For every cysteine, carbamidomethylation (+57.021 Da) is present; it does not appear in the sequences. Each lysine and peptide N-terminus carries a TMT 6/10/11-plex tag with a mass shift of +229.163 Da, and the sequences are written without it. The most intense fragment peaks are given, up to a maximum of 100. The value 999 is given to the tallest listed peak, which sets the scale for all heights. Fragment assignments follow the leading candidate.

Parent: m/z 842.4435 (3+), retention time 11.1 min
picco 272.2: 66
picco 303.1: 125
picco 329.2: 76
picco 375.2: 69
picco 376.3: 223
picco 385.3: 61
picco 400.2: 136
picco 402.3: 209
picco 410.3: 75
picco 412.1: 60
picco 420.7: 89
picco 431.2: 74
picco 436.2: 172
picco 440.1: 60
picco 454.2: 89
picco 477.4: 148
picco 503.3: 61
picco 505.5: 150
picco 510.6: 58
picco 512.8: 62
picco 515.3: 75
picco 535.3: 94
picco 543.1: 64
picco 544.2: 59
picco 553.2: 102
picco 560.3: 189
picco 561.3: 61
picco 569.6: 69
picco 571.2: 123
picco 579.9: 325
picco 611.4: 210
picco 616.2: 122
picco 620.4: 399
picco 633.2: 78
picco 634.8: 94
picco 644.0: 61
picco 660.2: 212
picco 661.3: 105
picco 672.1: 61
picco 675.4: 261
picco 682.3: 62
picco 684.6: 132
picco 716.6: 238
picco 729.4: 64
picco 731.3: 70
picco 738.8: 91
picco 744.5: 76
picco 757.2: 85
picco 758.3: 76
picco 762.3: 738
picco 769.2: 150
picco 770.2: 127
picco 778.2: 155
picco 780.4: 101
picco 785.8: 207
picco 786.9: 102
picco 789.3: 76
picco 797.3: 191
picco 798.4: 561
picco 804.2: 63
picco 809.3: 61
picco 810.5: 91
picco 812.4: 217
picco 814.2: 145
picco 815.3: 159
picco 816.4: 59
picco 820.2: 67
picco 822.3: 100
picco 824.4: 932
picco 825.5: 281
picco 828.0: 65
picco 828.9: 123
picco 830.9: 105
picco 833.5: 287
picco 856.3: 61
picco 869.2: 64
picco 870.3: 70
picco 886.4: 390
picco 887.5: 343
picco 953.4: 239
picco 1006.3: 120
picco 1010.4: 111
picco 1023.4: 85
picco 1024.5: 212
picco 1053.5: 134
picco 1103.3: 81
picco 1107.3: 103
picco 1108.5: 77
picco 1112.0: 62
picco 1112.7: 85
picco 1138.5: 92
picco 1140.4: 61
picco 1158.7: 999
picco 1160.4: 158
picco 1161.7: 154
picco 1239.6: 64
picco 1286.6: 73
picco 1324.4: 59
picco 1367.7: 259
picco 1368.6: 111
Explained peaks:
y2 303.1
b1 329.2
b2 400.2
y3 402.3
y4 515.3
y10^2 579.9
b11-18^2 611.4
y5 616.2
b11^2 620.4
y11^2 644.0
b12-18^2 675.4
b5 682.3
b12^2 684.6
y6 731.3
a7 812.4
b8 953.4
b18^2 or y19-18^2 1006.3
b9 1010.4
b19-18^2 1053.5
b20-18^2 1103.3
b20^2 1112.0
b10 1138.5
y10 1158.7
b11 1239.6
y11 1286.6
b12 1367.7
b12 M+1 1368.6
Sequence: VAPANSALGQTQPSDQDTLVQR (99%)
Modifications: only the fixed ones; Formula: C103[13C]4H178N31[15N]O38; Calculated mass: 2524.3084 Da; Error: +0.1 ppm; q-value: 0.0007; Taxon: Homo sapiens; Precursor neutral mass: 2524.309 Da; Cleavage: one end was not made by the enzyme; Residues whose order the peaks leave open: P3-N5, S6-L8, P13-Q16, Q21-R22

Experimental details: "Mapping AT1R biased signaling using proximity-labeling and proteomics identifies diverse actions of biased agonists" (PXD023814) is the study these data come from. Material from Homo sapiens was analysed. Digestion was done with trypsin. Fragmented by CID. Expect fragment mass errors of up to 0.5 m/z.